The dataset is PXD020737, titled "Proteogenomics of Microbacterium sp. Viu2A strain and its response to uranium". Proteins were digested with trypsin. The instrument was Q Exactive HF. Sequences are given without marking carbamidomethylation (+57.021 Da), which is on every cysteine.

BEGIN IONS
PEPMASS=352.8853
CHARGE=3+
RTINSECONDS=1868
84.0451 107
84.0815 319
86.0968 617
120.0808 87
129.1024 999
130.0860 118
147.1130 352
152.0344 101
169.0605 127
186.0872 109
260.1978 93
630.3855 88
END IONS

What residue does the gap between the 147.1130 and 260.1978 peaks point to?
The gap equals 113.0848 and corresponds to leucine or isoleucine (L/I), which has a residue mass of 113.0841.

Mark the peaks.
| m/z | ion |
|---|---|
| 147.1130 | y1 |
| 260.1978 | y2 |
| 630.3855 | y5 |
| 186.0872 | b2 |
| 129.1024 | y1-H2O |
| 130.0860 | y1-NH3 |
| 169.0605 | b2-NH3 |
| 84.0451 | immonium E-H2O |
| 84.0815 | immonium K-NH3 |
| 86.0968 | immonium L/I |

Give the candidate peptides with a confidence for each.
{"GQIKQELLK": "99%"}

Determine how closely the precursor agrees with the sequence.
Calc. m/z 352.8852, error +0.2 ppm.